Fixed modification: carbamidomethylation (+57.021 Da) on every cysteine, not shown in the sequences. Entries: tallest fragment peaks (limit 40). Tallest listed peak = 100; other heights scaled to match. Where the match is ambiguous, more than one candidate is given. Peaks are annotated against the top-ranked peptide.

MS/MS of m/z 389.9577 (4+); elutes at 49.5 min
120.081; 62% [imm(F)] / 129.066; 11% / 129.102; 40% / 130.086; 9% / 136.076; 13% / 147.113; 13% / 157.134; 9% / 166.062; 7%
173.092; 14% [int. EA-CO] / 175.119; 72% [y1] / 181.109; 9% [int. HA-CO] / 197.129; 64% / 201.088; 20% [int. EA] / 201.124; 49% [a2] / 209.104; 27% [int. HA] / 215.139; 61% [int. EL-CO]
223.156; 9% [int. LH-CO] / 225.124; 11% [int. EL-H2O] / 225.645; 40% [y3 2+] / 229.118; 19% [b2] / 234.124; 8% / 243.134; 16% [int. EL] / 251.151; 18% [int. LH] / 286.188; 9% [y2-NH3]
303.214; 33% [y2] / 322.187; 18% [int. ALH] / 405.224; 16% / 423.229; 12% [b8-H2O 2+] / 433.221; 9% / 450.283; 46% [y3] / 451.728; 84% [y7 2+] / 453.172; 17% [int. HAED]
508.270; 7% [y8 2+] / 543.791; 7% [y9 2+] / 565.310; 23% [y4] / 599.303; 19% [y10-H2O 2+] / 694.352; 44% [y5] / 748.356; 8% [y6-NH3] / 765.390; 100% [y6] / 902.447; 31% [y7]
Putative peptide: VELEALHAEDFKR - near certain
PTMs: none; Elemental formula: C69H109N19O22; Bond coverage: 10 of 12; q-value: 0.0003; Protein match: ATP-dependent protease ATPase subunit HslU (hslU, Q73NE3); Location: 372-384; Taxon: Treponema denticola; Residues whose order the peaks leave open: V1-E2, L3-E4

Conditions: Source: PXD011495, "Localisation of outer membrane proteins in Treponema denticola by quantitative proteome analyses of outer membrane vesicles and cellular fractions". The biological material was derived from Treponema denticola ATCC 35405. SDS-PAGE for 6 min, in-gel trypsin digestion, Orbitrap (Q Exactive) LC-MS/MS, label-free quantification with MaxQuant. Sample details: strain: ATCC 35405. Digestion enzyme: trypsin. The instrument in this experiment was Q Exactive; ions were fragmented by HCD.